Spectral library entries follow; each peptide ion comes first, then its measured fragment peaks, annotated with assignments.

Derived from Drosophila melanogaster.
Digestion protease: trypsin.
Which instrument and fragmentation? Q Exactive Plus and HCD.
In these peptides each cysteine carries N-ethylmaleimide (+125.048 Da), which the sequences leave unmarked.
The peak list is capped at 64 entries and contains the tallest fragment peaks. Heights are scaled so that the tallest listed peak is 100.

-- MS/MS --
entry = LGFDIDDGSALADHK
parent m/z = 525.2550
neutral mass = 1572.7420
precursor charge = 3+
#mz	RelativeIntensity	Annotation
110.072	31	imm H
120.081	100	imm F
128.107	7
129.103	37	y_1-18
130.086	7	y_1-17
136.076	17
141.102	14
143.118	24	a_2
147.113	7	y_1
155.118	21
169.097	15
171.113	20	b_2
173.129	13
175.119	51
177.102	15
197.129	12
201.123	32
203.121	31
205.097	9
215.139	8
217.097	10
223.722	7
229.118	14
231.116	11
233.165	9
263.103	14
276.134	9
284.172	20	y_2
286.151	7
304.130	9
320.124	25	GFD internal
380.193	7
390.210	7
401.217	7
405.213	7	a_4
410.222	66
433.209	9	b_4
470.236	18	y_4
489.225	7
505.284	9
514.737	10	y_10^2+
519.252	13	precursor-18^3+
553.809	20
571.279	7	y_11^2+
583.320	15	y_5
612.384	15
618.328	12
628.792	27	y_12^2+
646.340	14
651.349	17
654.358	9	y_6
656.315	14
694.883	7
702.325	7	y_13^2+
722.384	17
730.837	13	y_14^2+
745.410	15
773.379	7
798.411	17	y_8
819.437	51
913.439	9	y_9
1009.563	7
1010.455	8	y_10-18
1028.463	26	y_10
Match confidence: 99%

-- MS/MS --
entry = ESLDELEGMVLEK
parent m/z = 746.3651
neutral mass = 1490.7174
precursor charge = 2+
#mz	RelativeIntensity	Annotation
110.072	55
120.081	95
129.103	100	y_1-18
130.087	32	y_1-17
136.076	49
147.113	55	y_1
159.092	17
171.113	13
172.072	17
173.129	30
175.119	39
183.149	19
187.144	17
189.087	16	a_2
197.129	16
199.072	32	b_2-18
199.181	17
200.140	13
201.124	27
211.144	14
215.139	15
217.082	35	b_2
228.134	14
229.118	34
233.165	31
235.119	12
240.134	13
243.134	16
245.077	38
258.145	21	y_2-18
261.160	14
266.150	13
276.156	23	y_2
294.145	13
300.130	23
312.155	39	b_3-18
358.161	17	LDE internal
376.117	19
381.178	14
389.239	34	y_3
427.183	38	b_4-18
488.308	26	y_4
556.226	19	b_5-18
619.808	16
633.803	18
676.371	65	y_6
680.859	14
681.107	14
681.359	16
740.719	16
805.413	78	y_7
806.454	16
837.411	17
858.486	18
878.992	12
893.948	17
912.985	15
918.499	55	y_8
964.512	15
969.521	19
1047.543	32	y_9
1077.591	14
1162.568	52	y_10
1275.653	14	y_11
Match confidence: 99%